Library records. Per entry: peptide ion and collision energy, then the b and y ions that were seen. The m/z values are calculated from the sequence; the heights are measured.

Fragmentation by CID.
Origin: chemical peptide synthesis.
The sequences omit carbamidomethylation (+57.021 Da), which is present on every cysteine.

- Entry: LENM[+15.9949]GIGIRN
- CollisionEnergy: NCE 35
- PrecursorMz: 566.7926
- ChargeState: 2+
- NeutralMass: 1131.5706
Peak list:
[243.134, 19] b2
[289.162, 45] y2
[357.177, 13] b3
[402.246, 13] y3
[445.729, 48] y8 2+
[459.267, 100] y4
[500.766, 87] b9 2+
[504.212, 16] b4
[510.251, 29] y9 2+
[561.234, 6] b5
[572.352, 6] y5
[629.373, 35] y6
[674.318, 23] b6
[731.339, 6] b7
[776.408, 13] y7
[844.423, 13] b8
[890.451, 48] y8
[1000.524, 19] b9
[1019.494, 3] y9

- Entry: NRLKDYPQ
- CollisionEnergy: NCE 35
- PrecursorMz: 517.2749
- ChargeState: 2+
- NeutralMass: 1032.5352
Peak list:
[244.129, 3] y2
[271.151, 8] b2
[382.203, 2] y6 2+
[384.235, 6] b3
[395.714, 2] b6 2+
[407.193, 64] y3
[444.240, 2] b7 2+
[460.253, 3] y7 2+
[512.330, 19] b4
[627.357, 100] b5
[650.314, 3] y5
[763.398, 5] y6
[790.421, 6] b6

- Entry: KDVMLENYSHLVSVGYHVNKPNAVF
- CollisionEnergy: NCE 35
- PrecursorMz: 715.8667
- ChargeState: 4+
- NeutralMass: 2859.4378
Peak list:
[244.129, 2] b2
[265.155, 2] y2
[338.195, 2] y6 2+
[343.198, 2] b3
[474.238, 3] b4
[477.243, 1] b12 3+
[497.239, 2] b8 2+
[506.254, 2] b13 3+
[510.940, 1] y14 3+
[513.280, 8] y9 2+
[539.276, 3] b14 3+
[540.755, 2] b9 2+
[547.287, 6] y5
[548.635, 2] y15 3+
[558.284, 1] b15 3+
[587.322, 6] b5
[594.812, 10] y10 2+
[609.285, 23] b10 2+
[623.322, 12] y11 2+
[658.324, 30] b17 3+
[665.827, 38] b11 2+
[672.857, 4] y12 2+
[675.382, 100] y6
[677.686, 5] y18 3+
[691.347, 14] b18 3+
[729.362, 7] b19 3+
[758.877, 12] b13 2+
[765.907, 36] y14 2+
[772.060, 26] b20 3+
[789.425, 22] y7
[796.410, 17] y21 3+
[804.411, 3] b21 3+
[808.411, 9] b14 2+
[822.449, 21] y15 2+
[830.408, 3] b7
[836.922, 16] b15 2+
[840.090, 22] y22 3+
[842.425, 7] b22 3+
[866.104, 15] b23 3+
[873.113, 25] y23 3+
[888.494, 14] y8
[890.978, 5] y16 2+
[899.127, 20] b24 3+
[911.455, 57] y24 3+
[918.453, 20] b16 2+
[934.494, 7] y17 2+
[986.983, 4] b17 2+
[993.471, 3] b8
[1025.553, 4] y9
[1036.517, 3] b18 2+
[1073.047, 4] y19 2+
[1080.503, 9] b9
[1093.539, 6] b19 2+
[1137.569, 4] y20 2+
[1194.111, 4] y21 2+
[1245.637, 2] y11

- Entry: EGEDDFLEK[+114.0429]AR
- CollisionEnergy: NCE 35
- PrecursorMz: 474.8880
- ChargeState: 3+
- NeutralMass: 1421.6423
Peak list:
[175.119, 5] y1
[187.071, 2] b2
[244.651, 72] y3 2+
[246.156, 27] y2
[309.172, 100] y4 2+
[365.714, 79] y5 2+
[431.141, 2] b4
[439.248, 59] y6 2+
[488.294, 6] y3
[496.762, 41] y7 2+
[546.168, 2] b5
[554.275, 44] y8 2+
[617.337, 6] y4
[618.796, 8] y9 2+
[647.307, 9] y10 2+
[693.236, 2] b6

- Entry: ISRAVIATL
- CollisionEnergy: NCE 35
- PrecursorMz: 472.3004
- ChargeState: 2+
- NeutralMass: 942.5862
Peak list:
[201.123, 7] b2
[214.634, 4] b4 2+
[233.150, 41] y2
[304.187, 15] y3
[356.229, 5] b7 2+
[357.224, 6] b3
[372.242, 2] y7 2+
[406.753, 100] b8 2+
[415.758, 14] y8 2+
[417.271, 13] y4
[428.262, 4] b4
[527.330, 20] b5
[587.376, 2] y6
[640.414, 41] b6
[711.451, 63] b7
[743.477, 9] y7
[812.499, 42] b8
[830.509, 3] y8

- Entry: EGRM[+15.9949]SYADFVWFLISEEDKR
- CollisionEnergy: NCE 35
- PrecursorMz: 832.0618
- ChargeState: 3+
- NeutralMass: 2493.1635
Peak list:
[303.214, 11] y2
[418.241, 1] y3
[438.725, 1] y7 2+
[495.267, 2] y8 2+
[537.221, 3] b9 2+
[547.283, 3] y4
[568.801, 3] y9 2+
[577.240, 1] b5
[586.756, 2] b10 2+
[661.841, 3] y10 2+
[676.326, 8] y5
[679.795, 9] b11 2+
[711.375, 2] y11 2+
[740.303, 2] b6
[753.330, 9] b12 2+
[763.358, 24] y6
[784.909, 4] y12 2+
[809.872, 5] b13 2+
[811.340, 100] b7
[866.414, 2] b14 2+
[876.442, 21] y7
[877.941, 9] y14 2+
[909.930, 2] b15 2+
[926.367, 4] b8
[959.473, 1] y15 2+
[989.526, 14] y8
[1002.989, 1] y16 2+
[1073.436, 4] b9
[1076.506, 2] y17 2+
[1096.486, 5] b18 2+
[1136.595, 10] y9
[1154.557, 3] y18 2+
[1172.504, 14] b10
[1322.674, 6] y10
[1358.583, 3] b11
[1505.652, 1] b12
[1618.736, 1] b13

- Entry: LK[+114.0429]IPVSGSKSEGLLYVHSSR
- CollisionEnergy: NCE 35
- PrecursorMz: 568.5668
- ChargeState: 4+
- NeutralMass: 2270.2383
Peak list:
[175.119, 1] y1
[195.775, 2] y5 3+
[235.160, 5] b3 2+
[243.625, 11] y4 2+
[262.151, 3] y2
[283.687, 3] b4 2+
[293.159, 8] y5 2+
[333.221, 1] b5 2+
[342.210, 1] b9 3+
[344.526, 1] y9 3+
[349.183, 25] y3
[356.229, 19] b2
[371.221, 1] b10 3+
[374.690, 9] y6 2+
[387.540, 1] y10 3+
[414.235, 2] b11 3+
[431.233, 6] y7 2+
[448.764, 3] b8 2+
[459.249, 6] y12 3+
[469.313, 31] b3
[486.242, 55] y4
[487.775, 28] y8 2+
[488.260, 4] y13 3+
[507.267, 7] y14 3+
[508.631, 3] b14 3+
[512.811, 4] b9 2+
[516.285, 8] y9 2+
[536.278, 17] y15 3+
[556.327, 15] b10 2+
[580.807, 4] y10 2+
[585.310, 25] y5
[596.008, 12] b16 3+
[601.651, 94] y17 3+
[620.848, 3] b11 2+
[624.323, 21] y11 2+
[639.346, 100] y18 3+
[641.695, 11] b17 3+
[649.359, 10] b12 2+
[665.434, 11] b5
[670.705, 9] b18 3+
[688.370, 9] y12 2+
[699.716, 2] b19 3+
[705.901, 26] b13 2+
[720.059, 10] y19 3+
[731.886, 12] y13 2+
[748.374, 25] y6
[752.466, 58] b6
[760.397, 7] y14 2+
[762.443, 43] b14 2+
[803.913, 22] y15 2+
[809.488, 3] b7
[843.975, 30] b15 2+
[853.447, 9] y16 2+
[861.458, 4] y7
[893.509, 7] b16 2+
[896.520, 4] b8
[901.973, 9] y17 2+
[962.039, 1] b17 2+
[1031.563, 1] y9

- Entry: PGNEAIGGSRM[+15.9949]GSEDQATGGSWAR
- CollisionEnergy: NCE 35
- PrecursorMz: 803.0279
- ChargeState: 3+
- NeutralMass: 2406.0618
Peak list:
[269.124, 5] b3
[398.167, 11] b4
[432.235, 2] y3
[467.230, 2] y9 2+
[469.204, 11] b5
[470.236, 5] b10 2+
[519.267, 4] y4
[524.744, 2] y10 2+
[543.753, 3] b11 2+
[572.264, 7] b12 2+
[576.289, 6] y5
[582.288, 10] b6
[589.265, 1] y11 2+
[615.780, 3] b13 2+
[633.310, 23] y6
[639.310, 4] b7
[661.292, 4] y13 2+
[680.302, 9] b14 2+
[696.331, 10] b8
[734.358, 31] y7
[737.815, 44] b15 2+
[783.363, 4] b9
[837.363, 11] b17 2+
[856.376, 10] y16 2+
[884.887, 26] y17 2+
[887.887, 9] b18 2+
[913.398, 100] y18 2+
[916.397, 10] b19 2+
[933.454, 29] y9
[939.464, 9] b10
[944.908, 5] b20 2+
[969.940, 52] y19 2+
[988.424, 2] b21 2+
[1005.458, 44] y20 2+
[1048.481, 10] y10
[1069.980, 13] y21 2+
[1081.464, 3] b22 2+
[1086.500, 3] b11
[1116.982, 4] b23 2+
[1127.001, 12] y22 2+
[1143.521, 1] b12
[1155.512, 11] y23 2+
[1177.523, 3] y11
[1321.577, 2] y13

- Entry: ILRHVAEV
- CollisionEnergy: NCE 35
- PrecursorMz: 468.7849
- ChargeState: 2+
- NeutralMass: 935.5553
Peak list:
[227.175, 2] b2
[247.129, 3] y2
[310.206, 5] b5 2+
[318.166, 3] y3
[345.724, 14] b6 2+
[355.701, 2] y6 2+
[383.277, 3] b3
[410.245, 100] b7 2+
[412.243, 3] y7 2+
[417.234, 1] y4
[520.335, 4] b4
[554.293, 2] y5
[619.404, 17] b5
[690.441, 23] b6
[710.394, 7] y6
[819.484, 3] b7
[823.478, 1] y7

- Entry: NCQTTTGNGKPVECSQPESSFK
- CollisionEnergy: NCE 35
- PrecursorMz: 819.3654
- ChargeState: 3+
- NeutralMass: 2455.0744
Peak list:
[275.081, 7] b2
[294.181, 3] y2
[347.674, 1] y6 2+
[381.213, 1] y3
[403.139, 10] b3
[455.219, 2] y8 2+
[468.245, 5] y4
[504.187, 12] b4
[531.735, 3] b10 2+
[535.235, 2] y9 2+
[580.262, 3] b11 2+
[597.288, 1] y5
[599.756, 4] y10 2+
[605.235, 8] b5
[629.796, 3] b12 2+
[649.290, 3] y11 2+
[694.341, 54] y6
[697.816, 76] y12 2+
[706.282, 9] b6
[761.864, 16] y13 2+
[763.304, 7] b7
[774.333, 16] b14 2+
[790.375, 15] y14 2+
[847.396, 18] y15 2+
[875.907, 62] y16 2+
[877.347, 7] b8
[881.878, 21] b16 2+
[909.431, 16] y8
[926.431, 44] y17 2+
[930.404, 1] b17 2+
[934.368, 4] b9
[976.955, 78] y18 2+
[994.925, 5] b18 2+
[1027.478, 100] y19 2+
[1038.442, 2] b19 2+
[1062.463, 16] b10
[1069.462, 13] y9
[1081.958, 1] b20 2+
[1091.508, 91] y20 2+
[1155.492, 5] b21 2+
[1159.516, 3] b11
[1198.505, 12] y10
[1258.584, 5] b12
[1297.573, 1] y11
[1387.627, 2] b13
[1394.626, 16] y12

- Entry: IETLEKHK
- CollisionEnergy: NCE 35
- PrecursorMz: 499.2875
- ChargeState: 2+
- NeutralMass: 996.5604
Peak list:
[147.113, 13] y1
[243.134, 29] b2
[284.172, 29] y2
[327.700, 6] y5 2+
[344.182, 13] b3
[378.224, 45] y6 2+
[412.267, 52] y3
[426.235, 32] b7 2+
[442.745, 42] y7 2+
[457.266, 19] b4
[541.309, 19] y4
[586.308, 42] b5
[654.393, 26] y5
[714.403, 29] b6
[755.441, 100] y6
[851.462, 26] b7
[884.484, 3] y7

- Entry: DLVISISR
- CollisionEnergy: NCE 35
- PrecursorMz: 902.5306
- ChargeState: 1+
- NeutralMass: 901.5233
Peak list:
[328.187, 5] b3
[375.235, 1] y3
[441.271, 2] b4
[462.267, 2] y4
[528.303, 4] b5
[575.351, 2] y5
[674.420, 3] y6
[728.419, 1] b7
[787.504, 100] y7

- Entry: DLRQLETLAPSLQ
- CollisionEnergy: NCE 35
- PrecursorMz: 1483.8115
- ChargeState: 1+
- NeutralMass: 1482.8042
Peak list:
[755.405, 7] b6
[856.452, 1] b7
[969.536, 4] b8
[1040.573, 8] b9
[1224.658, 3] b11
[1255.700, 4] y11
[1337.742, 11] b12
[1368.785, 100] y12

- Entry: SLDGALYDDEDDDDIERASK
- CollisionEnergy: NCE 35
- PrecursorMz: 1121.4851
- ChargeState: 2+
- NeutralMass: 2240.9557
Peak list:
[444.209, 2] b5
[461.283, 6] y4
[557.293, 5] b6
[590.326, 3] y5
[703.410, 23] y6
[704.297, 8] y12 2+
[720.356, 3] b7
[818.437, 25] y7
[835.383, 7] b8
[843.342, 6] y14 2+
[899.884, 12] y15 2+
[933.464, 27] y8
[935.403, 3] y16 2+
[950.410, 7] b9
[963.914, 100] y17 2+
[1021.427, 21] y18 2+
[1048.491, 29] y9
[1077.969, 1] y19 2+
[1079.453, 2] b10
[1163.517, 14] y10
[1194.480, 9] b11
[1292.560, 29] y11
[1309.507, 9] b12
[1407.587, 36] y12
[1424.534, 8] b13
[1522.614, 28] y13
[1539.561, 11] b14
[1652.645, 2] b15
[1685.677, 24] y14
[1781.687, 3] b16
[1798.761, 5] y15
[1926.820, 1] y17
[1937.788, 2] b17